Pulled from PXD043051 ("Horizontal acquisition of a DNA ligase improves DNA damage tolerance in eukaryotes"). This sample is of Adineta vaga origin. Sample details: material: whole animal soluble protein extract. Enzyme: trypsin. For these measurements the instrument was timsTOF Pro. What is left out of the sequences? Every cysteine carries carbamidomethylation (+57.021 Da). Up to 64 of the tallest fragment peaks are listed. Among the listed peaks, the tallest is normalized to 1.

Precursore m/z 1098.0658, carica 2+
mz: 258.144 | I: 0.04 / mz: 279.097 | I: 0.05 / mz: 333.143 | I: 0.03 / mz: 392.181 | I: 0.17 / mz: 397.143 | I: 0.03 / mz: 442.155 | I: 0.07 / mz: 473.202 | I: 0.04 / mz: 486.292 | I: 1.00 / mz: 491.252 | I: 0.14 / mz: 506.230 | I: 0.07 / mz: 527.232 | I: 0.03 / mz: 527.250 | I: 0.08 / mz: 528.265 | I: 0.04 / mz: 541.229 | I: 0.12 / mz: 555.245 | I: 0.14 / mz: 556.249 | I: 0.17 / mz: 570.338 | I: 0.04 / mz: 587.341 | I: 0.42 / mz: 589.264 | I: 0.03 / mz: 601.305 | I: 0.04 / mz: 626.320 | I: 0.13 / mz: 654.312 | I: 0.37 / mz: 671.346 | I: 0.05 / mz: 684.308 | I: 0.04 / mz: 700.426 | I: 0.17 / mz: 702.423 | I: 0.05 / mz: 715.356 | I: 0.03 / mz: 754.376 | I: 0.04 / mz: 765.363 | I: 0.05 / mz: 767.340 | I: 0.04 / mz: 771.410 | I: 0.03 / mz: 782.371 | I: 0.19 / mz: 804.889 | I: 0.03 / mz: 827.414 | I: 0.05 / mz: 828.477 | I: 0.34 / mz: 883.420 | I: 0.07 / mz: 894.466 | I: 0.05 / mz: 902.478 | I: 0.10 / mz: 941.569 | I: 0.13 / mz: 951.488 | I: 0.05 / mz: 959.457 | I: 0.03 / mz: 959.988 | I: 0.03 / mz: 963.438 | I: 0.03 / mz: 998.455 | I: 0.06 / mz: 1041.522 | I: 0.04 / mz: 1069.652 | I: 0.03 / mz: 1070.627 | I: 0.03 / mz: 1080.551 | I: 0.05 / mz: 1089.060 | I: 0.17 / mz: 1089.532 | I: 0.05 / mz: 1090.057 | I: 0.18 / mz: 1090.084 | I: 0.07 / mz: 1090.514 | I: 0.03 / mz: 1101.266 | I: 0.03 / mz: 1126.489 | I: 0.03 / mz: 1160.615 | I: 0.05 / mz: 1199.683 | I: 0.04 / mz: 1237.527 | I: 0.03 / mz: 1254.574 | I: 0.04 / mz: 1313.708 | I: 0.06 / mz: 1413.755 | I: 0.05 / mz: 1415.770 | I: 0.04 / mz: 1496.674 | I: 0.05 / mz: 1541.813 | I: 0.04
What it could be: none found
Precursor neutral mass: 2194.117 Da